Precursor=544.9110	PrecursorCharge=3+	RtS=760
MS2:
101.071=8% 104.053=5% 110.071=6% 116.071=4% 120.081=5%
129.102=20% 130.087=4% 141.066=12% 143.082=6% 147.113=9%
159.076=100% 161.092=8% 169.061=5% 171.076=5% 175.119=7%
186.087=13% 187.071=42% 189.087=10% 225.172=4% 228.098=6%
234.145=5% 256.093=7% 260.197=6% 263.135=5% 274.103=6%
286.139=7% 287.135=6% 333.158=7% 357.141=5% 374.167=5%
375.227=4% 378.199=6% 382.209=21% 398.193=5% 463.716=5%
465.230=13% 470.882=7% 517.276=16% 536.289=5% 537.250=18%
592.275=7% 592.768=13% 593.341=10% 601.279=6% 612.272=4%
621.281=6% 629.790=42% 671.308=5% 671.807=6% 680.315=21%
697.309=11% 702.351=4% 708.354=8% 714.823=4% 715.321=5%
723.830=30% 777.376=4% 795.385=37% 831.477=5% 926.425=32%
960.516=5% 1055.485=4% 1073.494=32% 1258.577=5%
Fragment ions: y1 +K at 147.113, y2 +S at 234.145, y4 +SG at 378.199, y5 +S at 465.230, y7 +DK at 708.354, y8 +S at 795.385, y8 2+ at 398.193, y9 +M at 926.425, y9 2+ at 463.716, y10 +F at 1073.494, y10 2+ at 537.250, y11 2+ +Q at 601.279, y12 +G at 1258.577, y12 2+ at 629.790, y13 2+ +T at 680.315, y14 2+ +S at 723.830, b2 +DA at 187.071, b3 +S at 274.103, y1-H2O at 129.102, y1-NH3 at 130.087, y8-H2O at 777.376, y10-H2O at 1055.485, y11-H2O 2+ at 592.275, y11-NH3 2+ at 592.768, y12-NH3 2+ at 621.281, y13-H2O 2+ at 671.308, y13-NH3 2+ at 671.807, y14-H2O 2+ at 714.823, y14-NH3 2+ at 715.321, b2-H2O at 169.061, b3-H2O at 256.093, b4-H2O at 357.141, a2 at 159.076, int ST-CO at 161.092, int ST-H2O at 171.076, int GQ at 186.087, int ST at 189.087, int TGQ at 287.135, int GQF at 333.158, int STGQ at 374.167, immonium Q at 101.071, immonium M at 104.053, immonium F at 120.081
Putative IDs:
* DASTGQFMSDKSSGSK	95%
Modifications: none
Chemical formula: C65H105N19O28S
Calculated monoisotopic mass: 1631.7097 Da
Error: +0.9 ppm
Explained intensity: 79%
Cleavages seen: 12 of 15
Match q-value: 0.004
Protein: Uncharacterized protein (CXT95_01455, A0A2N8IXS5)
Residues: 46-61
Precursor neutral mass: 1631.711 Da

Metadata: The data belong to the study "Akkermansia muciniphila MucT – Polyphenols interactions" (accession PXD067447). Origin (species): Akkermansia muciniphila ATCC BAA-835. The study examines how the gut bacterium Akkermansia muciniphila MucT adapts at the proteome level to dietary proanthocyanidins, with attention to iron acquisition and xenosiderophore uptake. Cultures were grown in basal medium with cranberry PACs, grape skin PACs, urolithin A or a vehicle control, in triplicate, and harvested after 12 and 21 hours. Proteolysis: trypsin. Recorded with HCD fragmentation (instrument: Orbitrap Exploris 480).